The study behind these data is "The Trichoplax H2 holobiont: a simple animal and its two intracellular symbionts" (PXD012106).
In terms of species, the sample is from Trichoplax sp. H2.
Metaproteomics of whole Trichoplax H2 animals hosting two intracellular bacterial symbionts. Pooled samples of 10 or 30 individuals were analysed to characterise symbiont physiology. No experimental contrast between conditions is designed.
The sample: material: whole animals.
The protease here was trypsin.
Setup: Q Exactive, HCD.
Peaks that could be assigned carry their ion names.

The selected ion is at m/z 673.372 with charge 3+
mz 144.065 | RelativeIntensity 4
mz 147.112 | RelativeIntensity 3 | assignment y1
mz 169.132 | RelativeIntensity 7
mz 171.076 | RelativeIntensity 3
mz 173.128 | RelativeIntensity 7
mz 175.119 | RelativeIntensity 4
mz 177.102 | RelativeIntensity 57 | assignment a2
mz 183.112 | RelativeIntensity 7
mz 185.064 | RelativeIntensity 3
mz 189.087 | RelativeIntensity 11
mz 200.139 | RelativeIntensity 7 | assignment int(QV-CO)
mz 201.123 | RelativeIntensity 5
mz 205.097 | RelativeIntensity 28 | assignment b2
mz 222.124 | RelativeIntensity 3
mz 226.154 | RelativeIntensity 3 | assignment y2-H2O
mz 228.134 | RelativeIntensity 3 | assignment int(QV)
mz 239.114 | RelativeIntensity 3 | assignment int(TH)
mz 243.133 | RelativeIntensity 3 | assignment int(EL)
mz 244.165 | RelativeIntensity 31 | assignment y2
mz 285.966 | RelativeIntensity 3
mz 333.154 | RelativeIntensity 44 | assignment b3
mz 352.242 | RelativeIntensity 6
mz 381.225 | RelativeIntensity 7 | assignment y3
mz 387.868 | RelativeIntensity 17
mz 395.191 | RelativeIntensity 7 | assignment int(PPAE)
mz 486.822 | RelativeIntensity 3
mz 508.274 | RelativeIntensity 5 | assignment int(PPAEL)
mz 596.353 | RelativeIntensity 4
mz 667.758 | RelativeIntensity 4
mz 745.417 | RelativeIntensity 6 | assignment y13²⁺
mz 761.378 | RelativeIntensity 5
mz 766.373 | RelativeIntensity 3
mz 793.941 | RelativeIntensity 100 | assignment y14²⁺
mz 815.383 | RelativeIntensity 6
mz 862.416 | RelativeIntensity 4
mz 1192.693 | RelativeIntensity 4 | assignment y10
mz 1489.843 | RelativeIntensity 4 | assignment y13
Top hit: GFQVPPAELEELLLTHPK
P(correct): 0.90
Not ruled out: none found
Mods: none
Formula: C94H148N22O27
Backbone bonds with an ion: 8 of 17
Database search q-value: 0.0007
Order not fixed by the main ion series: G1-F2, P6-E8, L9-T15